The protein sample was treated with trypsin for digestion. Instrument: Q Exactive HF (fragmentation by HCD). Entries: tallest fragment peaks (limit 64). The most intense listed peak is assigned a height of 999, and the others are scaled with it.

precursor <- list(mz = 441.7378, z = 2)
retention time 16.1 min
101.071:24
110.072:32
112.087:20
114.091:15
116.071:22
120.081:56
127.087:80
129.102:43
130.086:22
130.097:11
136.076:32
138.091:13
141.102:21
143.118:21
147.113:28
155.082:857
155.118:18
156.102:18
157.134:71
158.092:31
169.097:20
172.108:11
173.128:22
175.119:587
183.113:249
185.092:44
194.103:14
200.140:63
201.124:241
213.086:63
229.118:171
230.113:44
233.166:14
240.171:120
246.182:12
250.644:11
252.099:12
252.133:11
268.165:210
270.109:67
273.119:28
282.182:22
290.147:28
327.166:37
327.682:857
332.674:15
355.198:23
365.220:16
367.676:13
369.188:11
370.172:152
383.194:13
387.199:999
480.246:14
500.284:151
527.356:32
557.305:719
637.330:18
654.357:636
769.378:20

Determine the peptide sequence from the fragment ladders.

For the precursor at m/z 441.7378 in charge state 2+, the neutral mass is 881.461 Da.

y ions, from the C-terminus, starting at water plus a proton (19.018):
y1 175.119: +156.101 = R
y2 290.147: +115.028 = D
y3 387.199: +97.052 = P
y4 500.284: +113.085 = L/I
y5 557.305: +57.021 = G
y6 654.357: +97.052 = P
y7 769.378: +115.021 = D
From the end of the y ladder to the whole peptide (MH+): 113.09 = L/I

b ladder, read from the N-terminal end, beginning with a proton (1.007):
b2 229.118: +228.111 = perhaps D + L/I, or E + V, or M + P (order unknown)
b4 383.194: +154.076 = perhaps G + P (order unknown)

The matched sequence, LDPGIPDR, has a theoretical mass of 881.461 Da. Caveat: nothing in these steps tells L from I.

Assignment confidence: near certain, 99%
Annotated peaks: y3 = 387.20, int PG = 155.08, y6^2+ = 327.68, y5 = 557.31, y6 = 654.36, y1 = 175.12, a2 = 201.12, int PGI = 268.17, b2 = 229.12, y3-17 = 370.17, y4 = 500.28, int PG-28 = 127.09, int DPG = 270.11, int DP = 213.09, int DP-28 = 185.09, y1-17 = 158.09, y2 = 290.15, y2-17 = 273.12, a4 = 355.20, imm(R-17) = 112.09, y7 = 769.38, y6-17 = 637.33, int PGIP = 365.22, int PGIPD = 480.25, b4 = 383.19, y4^2+ = 250.64, y3-18 = 369.19